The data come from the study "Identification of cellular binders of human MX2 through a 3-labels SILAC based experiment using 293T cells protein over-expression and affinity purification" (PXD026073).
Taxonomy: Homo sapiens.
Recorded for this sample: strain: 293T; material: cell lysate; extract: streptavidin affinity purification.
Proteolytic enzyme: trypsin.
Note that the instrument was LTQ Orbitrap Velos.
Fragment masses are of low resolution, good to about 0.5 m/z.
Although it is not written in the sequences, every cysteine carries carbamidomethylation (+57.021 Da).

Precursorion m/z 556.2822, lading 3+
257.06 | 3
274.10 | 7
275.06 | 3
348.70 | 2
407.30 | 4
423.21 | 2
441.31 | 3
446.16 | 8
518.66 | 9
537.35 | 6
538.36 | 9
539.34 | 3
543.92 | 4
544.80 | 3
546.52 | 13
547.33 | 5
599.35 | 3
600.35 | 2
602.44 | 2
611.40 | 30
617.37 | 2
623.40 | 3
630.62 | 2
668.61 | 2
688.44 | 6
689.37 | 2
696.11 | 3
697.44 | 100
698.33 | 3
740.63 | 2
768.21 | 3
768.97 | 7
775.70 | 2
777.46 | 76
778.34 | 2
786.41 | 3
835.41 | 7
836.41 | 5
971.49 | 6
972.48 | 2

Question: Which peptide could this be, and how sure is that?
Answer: ICGDIHGQYTDLLR[Label:13C(6)] - 99%

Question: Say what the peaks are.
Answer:
- 697.44: y12++
- 777.46: y13++
- 611.40: y10++
- 546.52: y9-NH3++
- 518.66: y13+++
- 446.16: b4+
- 274.10: b2+
- 688.44: y12-H2O++
- 971.49: y8+
- 407.30: y3+
- 786.41: y6+
- 623.40: y5+
- 441.31: b8++
- 972.48: y8+ iso1

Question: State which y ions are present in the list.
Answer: y3, y5, y6, y8, y10, y12 and y13.

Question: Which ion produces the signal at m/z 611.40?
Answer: The peak at m/z 611.40 is y10++: the last 10 residues (IHGQYTDLLR), charge 2+.